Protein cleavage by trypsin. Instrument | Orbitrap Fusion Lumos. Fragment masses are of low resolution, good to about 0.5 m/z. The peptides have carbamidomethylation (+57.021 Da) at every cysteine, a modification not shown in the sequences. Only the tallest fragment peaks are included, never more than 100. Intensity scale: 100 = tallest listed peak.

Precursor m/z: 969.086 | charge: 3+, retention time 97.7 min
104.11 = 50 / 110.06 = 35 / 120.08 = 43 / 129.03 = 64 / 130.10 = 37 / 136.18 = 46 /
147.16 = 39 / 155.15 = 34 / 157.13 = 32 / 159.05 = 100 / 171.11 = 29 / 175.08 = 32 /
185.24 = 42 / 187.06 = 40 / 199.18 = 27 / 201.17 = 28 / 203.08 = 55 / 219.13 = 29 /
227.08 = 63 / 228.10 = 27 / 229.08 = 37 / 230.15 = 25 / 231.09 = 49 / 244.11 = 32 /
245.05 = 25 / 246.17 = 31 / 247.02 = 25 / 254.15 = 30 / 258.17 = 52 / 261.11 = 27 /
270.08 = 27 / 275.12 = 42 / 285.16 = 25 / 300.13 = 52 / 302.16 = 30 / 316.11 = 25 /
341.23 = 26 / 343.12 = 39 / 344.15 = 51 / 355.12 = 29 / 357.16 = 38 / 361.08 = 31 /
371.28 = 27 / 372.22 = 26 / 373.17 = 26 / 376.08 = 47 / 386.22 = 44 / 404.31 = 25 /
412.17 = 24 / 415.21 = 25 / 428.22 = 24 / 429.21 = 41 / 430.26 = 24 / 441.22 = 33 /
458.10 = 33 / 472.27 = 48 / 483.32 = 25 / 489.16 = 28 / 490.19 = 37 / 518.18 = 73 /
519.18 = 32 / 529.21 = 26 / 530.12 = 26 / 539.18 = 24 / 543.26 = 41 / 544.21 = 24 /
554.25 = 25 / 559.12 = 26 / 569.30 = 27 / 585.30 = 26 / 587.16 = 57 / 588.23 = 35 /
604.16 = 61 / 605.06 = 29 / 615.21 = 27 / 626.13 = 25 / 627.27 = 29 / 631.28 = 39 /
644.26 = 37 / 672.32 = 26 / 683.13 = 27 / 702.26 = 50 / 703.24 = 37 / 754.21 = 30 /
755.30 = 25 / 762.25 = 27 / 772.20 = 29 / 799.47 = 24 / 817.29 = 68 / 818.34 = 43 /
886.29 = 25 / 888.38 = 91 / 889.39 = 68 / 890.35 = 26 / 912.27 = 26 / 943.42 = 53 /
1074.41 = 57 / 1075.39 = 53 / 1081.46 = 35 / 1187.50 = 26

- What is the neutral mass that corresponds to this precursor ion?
  In daltons, 2904.236, from (m/z − 1.00728) × 3.

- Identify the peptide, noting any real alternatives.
  (+42.01)-SDMNNPSDENTGALDDLWADALNEQK
Reliability: 0.99

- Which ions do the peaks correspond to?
  imm W 159.05, y8 888.38, y4 518.18, y7 817.29, y1-H2O 129.03, b5 604.16, y9 1074.41, imm M 104.11, y6 702.26, b3 376.08, y7 isotope 818.34, y2 275.12, y1 147.16, y5 631.28, b4 490.19, y4 isotope 519.18, b5 isotope 605.06, b6-H2O 683.13, y10 1187.50, y5++ 316.11, b8-NH3 886.29